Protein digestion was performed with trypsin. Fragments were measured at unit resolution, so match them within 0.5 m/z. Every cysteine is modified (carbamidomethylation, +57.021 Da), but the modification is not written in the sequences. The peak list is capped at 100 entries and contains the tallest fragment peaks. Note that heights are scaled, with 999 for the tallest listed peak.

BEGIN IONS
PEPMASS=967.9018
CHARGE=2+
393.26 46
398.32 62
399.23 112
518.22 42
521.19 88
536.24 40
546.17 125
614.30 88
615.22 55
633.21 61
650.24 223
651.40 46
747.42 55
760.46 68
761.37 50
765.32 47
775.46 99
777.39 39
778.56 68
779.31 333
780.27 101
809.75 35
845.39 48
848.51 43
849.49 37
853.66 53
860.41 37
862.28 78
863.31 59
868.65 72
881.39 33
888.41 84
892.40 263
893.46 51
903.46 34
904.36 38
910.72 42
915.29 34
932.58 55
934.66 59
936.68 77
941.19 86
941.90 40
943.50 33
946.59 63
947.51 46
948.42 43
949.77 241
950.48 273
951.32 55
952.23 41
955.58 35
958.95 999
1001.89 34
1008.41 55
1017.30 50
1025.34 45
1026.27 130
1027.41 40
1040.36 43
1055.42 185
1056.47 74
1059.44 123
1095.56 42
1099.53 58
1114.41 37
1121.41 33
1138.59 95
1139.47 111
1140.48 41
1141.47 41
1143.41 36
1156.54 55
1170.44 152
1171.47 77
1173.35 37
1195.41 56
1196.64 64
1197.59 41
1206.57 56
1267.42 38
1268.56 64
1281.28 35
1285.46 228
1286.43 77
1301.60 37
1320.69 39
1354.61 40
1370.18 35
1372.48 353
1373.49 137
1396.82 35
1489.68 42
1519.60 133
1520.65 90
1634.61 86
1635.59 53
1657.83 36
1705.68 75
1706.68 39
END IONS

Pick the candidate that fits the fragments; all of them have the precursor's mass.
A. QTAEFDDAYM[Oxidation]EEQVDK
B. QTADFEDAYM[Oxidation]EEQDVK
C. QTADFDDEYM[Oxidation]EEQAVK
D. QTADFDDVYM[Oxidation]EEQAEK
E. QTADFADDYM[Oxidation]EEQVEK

E, namely QTADFADDYM[Oxidation]EEQVEK.

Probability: 0.98
Fragment matches:
b4-17: 399.23
b5-17: 546.17
y5-18: 614.30
parent-18^2: 958.95
b10-18: 1156.54
b11-18: 1285.46
y10: 1301.60
y11-18: 1354.61
y11: 1372.48
y11 iso1: 1373.49
y12: 1519.60
y12 iso1: 1520.65
y13: 1634.61
y13 iso1: 1635.59
y14: 1705.68
y14 iso1: 1706.68